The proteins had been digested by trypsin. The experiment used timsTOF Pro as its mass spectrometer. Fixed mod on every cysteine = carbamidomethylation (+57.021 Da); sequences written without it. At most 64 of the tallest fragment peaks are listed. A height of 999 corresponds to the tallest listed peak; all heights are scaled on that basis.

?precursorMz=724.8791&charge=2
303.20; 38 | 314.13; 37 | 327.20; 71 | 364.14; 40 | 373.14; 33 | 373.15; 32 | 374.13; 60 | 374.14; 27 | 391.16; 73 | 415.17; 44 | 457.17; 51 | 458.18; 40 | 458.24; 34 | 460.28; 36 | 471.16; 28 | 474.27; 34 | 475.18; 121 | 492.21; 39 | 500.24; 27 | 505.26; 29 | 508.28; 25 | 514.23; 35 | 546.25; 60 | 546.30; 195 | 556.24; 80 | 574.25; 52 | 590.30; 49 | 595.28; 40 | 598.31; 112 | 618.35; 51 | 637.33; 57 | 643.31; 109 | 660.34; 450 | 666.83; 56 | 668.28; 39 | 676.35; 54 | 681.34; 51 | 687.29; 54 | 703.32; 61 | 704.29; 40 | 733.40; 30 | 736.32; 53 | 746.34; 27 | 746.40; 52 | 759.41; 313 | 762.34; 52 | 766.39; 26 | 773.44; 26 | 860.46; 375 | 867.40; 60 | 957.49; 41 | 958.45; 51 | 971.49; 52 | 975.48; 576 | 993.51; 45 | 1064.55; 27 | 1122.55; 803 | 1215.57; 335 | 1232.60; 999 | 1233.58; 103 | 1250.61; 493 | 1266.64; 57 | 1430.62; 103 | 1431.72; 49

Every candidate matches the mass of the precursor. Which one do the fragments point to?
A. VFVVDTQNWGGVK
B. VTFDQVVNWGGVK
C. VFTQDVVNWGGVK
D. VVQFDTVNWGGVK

D; VVQFDTVNWGGVK. Matching b and y ions: 3 for A, 4 for B, 4 for C and 10 for D.

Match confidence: 99%
What each peak is: 303.20 y3, 327.20 b3, 391.16 QFD internal, 415.17 NWGG internal, 474.27 b4, 492.21 QFDT internal, 546.30 y5, 643.31 y6-NH3, 660.34 y6, 666.83 y12-NH3 2+, 759.41 y7, 860.46 y8, 958.45 y9-NH3, 975.48 y9, 1122.55 y10, 1232.60 y11-H2O, 1233.58 y11-NH3, 1250.61 y11